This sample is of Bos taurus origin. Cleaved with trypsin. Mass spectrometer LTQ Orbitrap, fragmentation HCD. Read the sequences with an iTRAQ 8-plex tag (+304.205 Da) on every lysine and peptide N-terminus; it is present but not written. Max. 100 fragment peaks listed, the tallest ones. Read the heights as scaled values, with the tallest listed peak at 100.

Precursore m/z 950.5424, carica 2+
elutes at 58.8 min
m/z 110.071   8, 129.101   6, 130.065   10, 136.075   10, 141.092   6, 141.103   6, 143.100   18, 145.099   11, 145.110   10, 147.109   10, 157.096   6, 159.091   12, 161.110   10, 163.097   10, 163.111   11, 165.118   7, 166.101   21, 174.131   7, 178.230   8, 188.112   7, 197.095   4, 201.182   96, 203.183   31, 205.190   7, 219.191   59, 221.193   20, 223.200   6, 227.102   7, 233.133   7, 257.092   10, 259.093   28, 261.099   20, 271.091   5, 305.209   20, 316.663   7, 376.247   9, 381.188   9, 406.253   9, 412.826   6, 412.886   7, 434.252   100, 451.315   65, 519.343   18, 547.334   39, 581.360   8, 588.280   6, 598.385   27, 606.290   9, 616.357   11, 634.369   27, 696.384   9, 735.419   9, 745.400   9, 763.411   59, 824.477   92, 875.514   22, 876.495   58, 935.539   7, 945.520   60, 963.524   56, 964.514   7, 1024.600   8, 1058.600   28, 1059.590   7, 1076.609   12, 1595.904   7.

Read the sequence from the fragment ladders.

At charge 2+, a precursor m/z of 950.5424 gives a neutral mass of 1899.070 Da.

y series | from C-terminus | start H2O + H+ (19.018):
y1 451.315: +432.297 = K(+304.21)
y2 598.385: +147.070 = F
y4 824.477: +226.092 = a gap (could be E + P, in either order)
y6 1024.600: +200.123 = a gap (could be L/I + S, or T + V, in either order)
Remainder from the last y ion to MH+: 875.48 = a gap that this step does not resolve

Take a proton (1.007) as the start and read the b series from the N-terminus:
b1 434.252: +433.245 = E with the terminal +304.21
b2 547.334: +113.082 = L/I
b3 634.369: +87.035 = S
b4 763.411: +129.042 = E
b5 876.495: +113.084 = L/I
b6 963.524: +87.029 = S
b7 1076.609: +113.085 = L/I

Reading, N- to C-terminus: ELSELSL<gap 226.092>FK (unresolved stretches are given as masses). L stands for leucine or isoleucine, which have the same mass.

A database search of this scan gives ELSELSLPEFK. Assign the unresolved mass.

226.092: PE, 226.095 by calculation
Its calculated mass is 1899.081 Da, and the precursor gives 1899.070.

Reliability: 0.99
Explained peaks: 451.315 -> y1 +K; 598.385 -> y2 +F; 824.477 -> y4 +PE; 1024.600 -> y6 +SL; 434.252 -> b1 +E; 547.334 -> b2 +L; 634.369 -> b3 +S; 763.411 -> b4 +E; 876.495 -> b5 +L; 963.524 -> b6 +S; 1076.609 -> b7 +L; 581.360 -> y2-NH3; 616.357 -> b3-H2O; 745.400 -> b4-H2O; 945.520 -> b6-H2O; 1058.600 -> b7-H2O; 519.343 -> a2; 735.419 -> a4; 227.102 -> internal-PE; 305.209 -> tag ion